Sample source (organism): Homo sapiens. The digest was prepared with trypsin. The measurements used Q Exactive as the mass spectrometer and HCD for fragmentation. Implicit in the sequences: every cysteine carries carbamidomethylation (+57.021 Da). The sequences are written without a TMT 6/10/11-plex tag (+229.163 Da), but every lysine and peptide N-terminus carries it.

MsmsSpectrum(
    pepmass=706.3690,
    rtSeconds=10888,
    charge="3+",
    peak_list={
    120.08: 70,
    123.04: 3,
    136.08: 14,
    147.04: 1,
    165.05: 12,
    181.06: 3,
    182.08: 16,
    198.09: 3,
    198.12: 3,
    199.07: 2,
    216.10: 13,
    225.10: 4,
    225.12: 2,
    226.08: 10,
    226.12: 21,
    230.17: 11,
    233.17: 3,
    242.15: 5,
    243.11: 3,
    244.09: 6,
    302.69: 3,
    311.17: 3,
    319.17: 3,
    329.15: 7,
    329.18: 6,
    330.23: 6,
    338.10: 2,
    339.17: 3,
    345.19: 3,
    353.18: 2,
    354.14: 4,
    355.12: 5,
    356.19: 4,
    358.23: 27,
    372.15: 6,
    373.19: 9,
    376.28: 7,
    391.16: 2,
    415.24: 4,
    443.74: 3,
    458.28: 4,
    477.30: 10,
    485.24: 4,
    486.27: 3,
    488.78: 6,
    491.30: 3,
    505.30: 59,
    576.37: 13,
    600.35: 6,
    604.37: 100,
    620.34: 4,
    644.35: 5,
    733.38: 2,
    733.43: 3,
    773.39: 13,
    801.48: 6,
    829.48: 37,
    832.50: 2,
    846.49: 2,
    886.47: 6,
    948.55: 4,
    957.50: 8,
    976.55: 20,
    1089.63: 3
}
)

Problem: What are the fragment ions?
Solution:
  182.08 y1
  329.15 y2
  358.23 b1
  505.30 b2
  604.37 b3
  829.48 b5
  976.55 b6
  1089.63 b7
  330.23 a1
  477.30 a2
  576.37 a3
  801.48 a5
  948.55 a6
  198.09 int. SQ-H2O
  198.12 int. PQ-CO
  216.10 int. SQ
  226.08 int. NE-H2O
  226.12 int. PQ
  242.15 int. QL
  243.11 int. QN
  244.09 int. NE
  311.17 int. ISQ-H2O
  329.18 int. ISQ
  354.14 int. QNE-H2O
  356.19 int. LQN
  372.15 int. QNE
  373.19 int. PQF
  391.16 int. NEF
  485.24 int. LQNE
  486.27 int. PQFI
  120.08 immonium F
  136.08 immonium Y
  230.17 intact tag

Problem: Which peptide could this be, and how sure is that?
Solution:
  QFVPQFISQLQNEFY [very high, 99%]

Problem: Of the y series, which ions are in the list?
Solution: y1 and y2.

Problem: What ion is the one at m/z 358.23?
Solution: The m/z 358.23 peak is b1, meaning the first residue (Q), charge 1+.

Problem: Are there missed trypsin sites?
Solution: None were missed.